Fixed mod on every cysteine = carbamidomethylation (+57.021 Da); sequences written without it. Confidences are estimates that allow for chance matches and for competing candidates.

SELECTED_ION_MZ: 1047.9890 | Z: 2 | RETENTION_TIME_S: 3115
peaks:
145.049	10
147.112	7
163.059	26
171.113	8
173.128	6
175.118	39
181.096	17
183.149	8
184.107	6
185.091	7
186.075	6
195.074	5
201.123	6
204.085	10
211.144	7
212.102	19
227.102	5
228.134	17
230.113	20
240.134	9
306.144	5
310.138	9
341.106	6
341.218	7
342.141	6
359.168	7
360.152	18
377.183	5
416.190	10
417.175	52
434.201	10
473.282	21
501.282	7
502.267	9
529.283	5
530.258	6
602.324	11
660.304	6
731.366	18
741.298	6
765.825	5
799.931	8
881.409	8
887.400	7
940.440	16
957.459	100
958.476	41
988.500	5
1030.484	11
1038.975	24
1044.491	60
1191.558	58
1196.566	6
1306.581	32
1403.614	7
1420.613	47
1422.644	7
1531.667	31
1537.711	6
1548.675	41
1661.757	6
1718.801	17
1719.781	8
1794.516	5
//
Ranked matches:
1. QTFGIQNDFSPEEEAQVR 99%
Mods: none; Calculated monoisotopic mass: 2093.9654 Da; Matched intensity: 70%; Protein match: Uncharacterized protein (Skp1_1, B7FNR9); Protein positions: 143-160; Precursor neutral mass: 2093.963 Da
Marked peaks:
171.113  int(GI)
175.118  y1
185.091  int(SP)
212.102  b2-18
227.102  int(PE)
228.134  int(QV)
230.113  b2
306.144  int(TFG)
359.168  b3-18
360.152  b3-17
377.183  b3
416.190  b4-18
417.175  b4-17
434.201  b4
473.282  y4
530.258  b5-17
602.324  y5
731.366  y6
940.440  y8-17
957.459  y8
1038.975  prec-18^2
1044.491  y9
1191.558  y10
1306.581  y11
1403.614  y12-17
1420.613  y12
1531.667  y13-17
1548.675  y13
1661.757  y14
1718.801  y15

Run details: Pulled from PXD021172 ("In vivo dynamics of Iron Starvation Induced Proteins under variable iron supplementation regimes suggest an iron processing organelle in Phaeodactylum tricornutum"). Organism: Phaeodactylum tricornutum. Conditions of this sample: material: cells. Cleavage enzyme: trypsin. The instrument was Q Exactive Plus.